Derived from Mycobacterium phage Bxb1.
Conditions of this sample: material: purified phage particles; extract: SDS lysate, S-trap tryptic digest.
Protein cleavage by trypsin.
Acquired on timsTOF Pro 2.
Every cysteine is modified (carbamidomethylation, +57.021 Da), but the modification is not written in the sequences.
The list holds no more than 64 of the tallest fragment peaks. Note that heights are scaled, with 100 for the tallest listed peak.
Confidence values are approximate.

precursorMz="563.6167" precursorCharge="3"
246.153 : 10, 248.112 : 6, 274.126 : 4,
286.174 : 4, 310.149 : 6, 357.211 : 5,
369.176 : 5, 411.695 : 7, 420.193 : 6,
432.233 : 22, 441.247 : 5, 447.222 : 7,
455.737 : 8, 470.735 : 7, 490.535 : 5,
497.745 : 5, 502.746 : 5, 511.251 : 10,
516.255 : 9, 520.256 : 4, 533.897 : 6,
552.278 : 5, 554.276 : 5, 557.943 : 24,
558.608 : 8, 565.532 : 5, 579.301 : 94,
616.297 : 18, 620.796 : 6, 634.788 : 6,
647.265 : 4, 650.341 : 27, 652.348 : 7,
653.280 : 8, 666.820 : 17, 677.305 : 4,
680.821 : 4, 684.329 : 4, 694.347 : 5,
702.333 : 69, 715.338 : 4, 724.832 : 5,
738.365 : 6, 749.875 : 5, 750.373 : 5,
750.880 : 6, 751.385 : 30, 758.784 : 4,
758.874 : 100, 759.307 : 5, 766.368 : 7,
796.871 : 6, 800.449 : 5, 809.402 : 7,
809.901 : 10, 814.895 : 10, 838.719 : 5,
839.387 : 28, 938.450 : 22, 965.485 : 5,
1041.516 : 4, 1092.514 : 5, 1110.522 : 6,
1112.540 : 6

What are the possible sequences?
ATLATHEDVTAFWAR (0.99)

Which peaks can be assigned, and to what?
- 246.153: y2
- 286.174: b3
- 310.149: int ATH
- 357.211: b4
- 420.193: b8++
- 432.233: y3
- 511.251: b10-H2O++
- 520.256: b10++
- 557.943: p-NH3+++
- 579.301: y4
- 616.297: y10++
- 650.341: y5
- 666.820: y11++
- 702.333: y12++
- 749.875: y13-H2O++
- 750.373: y13-NH3++
- 750.880: y13-NH3++ isotope
- 751.385: y6
- 758.874: y13++
- 809.402: y14++
- 809.901: y14++ isotope
- 839.387: b8
- 938.450: b9
- 965.485: y8
- 1092.514: b11-H2O
- 1110.522: b11

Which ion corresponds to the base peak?
m/z 758.874 is assigned as y13++, that is, the last 13 residues (LATHEDVTAFWAR), charge 2+.

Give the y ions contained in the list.
y2, y3, y4, y5, y6, y8, y10, y11, y12, y13 and y14.

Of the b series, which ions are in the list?
b3, b4, b8, b9, b10 and b11.

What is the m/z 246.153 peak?
m/z 246.153 = y2; the last 2 residues (AR), charge 1+.